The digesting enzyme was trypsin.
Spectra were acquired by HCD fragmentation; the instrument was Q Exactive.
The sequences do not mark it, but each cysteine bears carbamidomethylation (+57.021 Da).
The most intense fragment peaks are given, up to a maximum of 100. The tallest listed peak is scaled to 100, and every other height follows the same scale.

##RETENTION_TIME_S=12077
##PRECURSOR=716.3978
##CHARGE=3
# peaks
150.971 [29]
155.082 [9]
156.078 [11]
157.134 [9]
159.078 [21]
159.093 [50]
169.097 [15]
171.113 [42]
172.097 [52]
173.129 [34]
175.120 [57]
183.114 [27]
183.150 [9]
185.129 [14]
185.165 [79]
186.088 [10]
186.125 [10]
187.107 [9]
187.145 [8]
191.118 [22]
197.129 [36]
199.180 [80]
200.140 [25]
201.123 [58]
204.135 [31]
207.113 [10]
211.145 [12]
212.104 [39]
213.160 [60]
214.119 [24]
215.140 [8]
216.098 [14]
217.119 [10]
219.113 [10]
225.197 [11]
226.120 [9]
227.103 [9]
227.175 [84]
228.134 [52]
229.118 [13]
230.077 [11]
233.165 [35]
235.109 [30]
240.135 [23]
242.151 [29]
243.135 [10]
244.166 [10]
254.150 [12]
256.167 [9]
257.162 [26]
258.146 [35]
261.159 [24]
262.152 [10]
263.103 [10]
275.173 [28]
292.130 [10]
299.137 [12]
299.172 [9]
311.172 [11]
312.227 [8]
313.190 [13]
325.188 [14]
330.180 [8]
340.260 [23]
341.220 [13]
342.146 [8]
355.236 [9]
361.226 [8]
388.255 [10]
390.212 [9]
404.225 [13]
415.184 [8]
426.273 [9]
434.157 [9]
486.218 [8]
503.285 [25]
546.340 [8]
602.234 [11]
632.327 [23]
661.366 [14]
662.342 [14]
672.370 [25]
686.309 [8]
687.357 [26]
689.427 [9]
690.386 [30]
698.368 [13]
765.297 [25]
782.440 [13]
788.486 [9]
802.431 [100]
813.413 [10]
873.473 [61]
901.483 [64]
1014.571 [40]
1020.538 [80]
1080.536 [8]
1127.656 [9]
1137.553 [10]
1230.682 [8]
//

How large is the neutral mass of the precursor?
In daltons, 2146.172, from (m/z − 1.00728) × 3.

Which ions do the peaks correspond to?
275.173 y(2)+; 388.255 y(3)+; 503.285 y(4)+; 632.327 y(5)+; 802.431 y(7)+; 873.473 y(8)+; 1020.538 y(9)+; 213.160 b(2)+; 312.227 b(3)+; 690.386 b(6)+; 901.483 b(8)+; 1014.571 b(9)+; 1127.656 b(10)+; 257.162 y(2)-H2O+; 258.146 y(2)-NH3+; 672.370 b(6)-H2O+; 185.165 a(2)+; 242.151 internal-AGI; 299.137 internal-SPN; 325.188 internal-PNI; 341.220 internal-LVQ; 415.184 internal-GIED; 486.218 internal-EDIQ

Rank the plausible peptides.
VLVQYSPNIIFAGIEDIQK [secure]

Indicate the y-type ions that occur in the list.
y2, y3, y4, y5, y7, y8 and y9.

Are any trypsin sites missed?
No missed cleavages.

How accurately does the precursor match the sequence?
Since the calculated m/z is 716.3964, the error works out to +1.9 ppm.